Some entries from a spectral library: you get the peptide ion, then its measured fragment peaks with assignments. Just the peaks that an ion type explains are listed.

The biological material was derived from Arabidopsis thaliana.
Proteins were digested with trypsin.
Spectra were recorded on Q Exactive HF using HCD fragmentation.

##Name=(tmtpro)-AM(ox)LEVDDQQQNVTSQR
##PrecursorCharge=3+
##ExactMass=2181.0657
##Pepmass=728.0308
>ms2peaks
Mz 101.071 Int 27 <immonium Q>
Mz 102.056 Int 37 <immonium E>
Mz 175.119 Int 53 <y1>
Mz 231.061 Int 13 <DD internal>
Mz 243.134 Int 12 <LE internal>
Mz 303.178 Int 13 <y2>
Mz 305.215 Int 19 <intact tag>
Mz 376.252 Int 47 <b1>
Mz 390.209 Int 44 <y3>
Mz 459.289 Int 19 <b2-CH4SO>
Mz 491.257 Int 91 <y4>
Mz 523.287 Int 100 <b2>
Mz 590.325 Int 27 <y5>
Mz 636.371 Int 72 <b3>
Mz 701.416 Int 36 <b4-CH4SO>
Mz 704.369 Int 60 <y6>
Mz 765.413 Int 90 <b4>
Mz 815.401 Int 19 <y7-NH3>
Mz 832.426 Int 50 <y7>
Mz 864.481 Int 22 <b5>
Mz 915.512 Int 13 <b6-CH4SO>
Mz 943.460 Int 14 <y8-NH3>
Mz 960.481 Int 29 <y8>
Mz 979.504 Int 13 <b6>
Mz 1071.519 Int 17 <y9-NH3>
Mz 1094.537 Int 17 <b7>
//
Conf.: very high

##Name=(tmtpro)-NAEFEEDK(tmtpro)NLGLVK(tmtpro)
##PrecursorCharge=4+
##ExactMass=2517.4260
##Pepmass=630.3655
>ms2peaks
Mz 102.056 Int 30 <immonium E>
Mz 120.081 Int 71 <immonium F>
Mz 277.118 Int 12 <EF internal>
Mz 305.214 Int 35 <intact tag>
Mz 419.258 Int 20 <b1>
Mz 451.320 Int 100 <y1>
Mz 490.295 Int 31 <b2>
Mz 547.354 Int 7 <K(tmtpro)N internal>
Mz 550.389 Int 45 <y2>
Mz 591.343 Int 8 <a3>
Mz 619.337 Int 86 <b3>
Mz 662.377 Int 7 <DK(tmtpro)N internal>
Mz 663.475 Int 8 <y3>
Mz 720.494 Int 35 <y4>
Mz 766.405 Int 25 <b4>
Mz 786.413 Int 9 <b8^2>
Mz 791.422 Int 6 <EDK(tmtpro)N internal>
Mz 843.435 Int 12 <b9^2>
Mz 895.446 Int 12 <b5>
//
Conf.: very high